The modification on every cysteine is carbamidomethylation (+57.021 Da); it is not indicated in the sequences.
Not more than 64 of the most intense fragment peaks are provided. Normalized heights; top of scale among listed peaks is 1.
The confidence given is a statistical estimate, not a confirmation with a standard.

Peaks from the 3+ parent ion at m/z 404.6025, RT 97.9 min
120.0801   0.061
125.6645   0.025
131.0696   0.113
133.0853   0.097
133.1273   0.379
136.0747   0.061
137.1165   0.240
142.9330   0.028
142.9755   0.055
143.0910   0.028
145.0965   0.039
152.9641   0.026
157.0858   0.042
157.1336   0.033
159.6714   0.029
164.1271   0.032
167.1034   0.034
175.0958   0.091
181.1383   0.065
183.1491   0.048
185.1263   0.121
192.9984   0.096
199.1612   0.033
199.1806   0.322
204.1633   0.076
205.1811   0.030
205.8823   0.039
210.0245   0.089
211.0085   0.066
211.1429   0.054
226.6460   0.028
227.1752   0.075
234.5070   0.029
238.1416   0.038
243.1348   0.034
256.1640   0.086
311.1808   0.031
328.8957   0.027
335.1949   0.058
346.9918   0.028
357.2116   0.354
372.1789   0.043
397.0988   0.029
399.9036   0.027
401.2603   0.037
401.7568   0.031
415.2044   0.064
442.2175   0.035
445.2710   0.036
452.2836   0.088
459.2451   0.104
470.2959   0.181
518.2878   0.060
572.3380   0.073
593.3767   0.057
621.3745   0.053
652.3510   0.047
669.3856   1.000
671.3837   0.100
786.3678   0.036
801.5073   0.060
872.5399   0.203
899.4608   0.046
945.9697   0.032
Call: ILIAK(+4.03)PIMFR(+6.02) (prob. 99%)
Modifications: a SILAC label on K5 and a heavy SILAC label on R10; Elemental formula: C52[13C]6H96[2H]4N14O11S; Precursor error: -1.0 ppm; Matched intensity: 38%; Species: Homo sapiens; Order taken from the database: M8-F9
Marked peaks: {"120.0801": "immonium F", "181.1383": "y1+", "199.1806": "a2+", "227.1752": "b2+", "311.1808": "y2-NH3+", "335.1949": "y5++", "401.2603": "y6++", "442.2175": "y3-NH3+", "459.2451": "y3+", "572.3380": "y4+", "652.3510": "y5-NH3+", "669.3856": "y5+", "801.5073": "y6+", "872.5399": "y7+"}

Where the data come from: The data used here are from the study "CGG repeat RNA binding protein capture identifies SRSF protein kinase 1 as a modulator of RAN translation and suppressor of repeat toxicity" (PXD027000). Taxon: Homo sapiens. Sample details: strain: HEK293T; material: cells; extract: FLAG pull-down of PP7-tagged RNA. The proteins had been digested by trypsin. Instrument and fragmentation method: Orbitrap Fusion, HCD.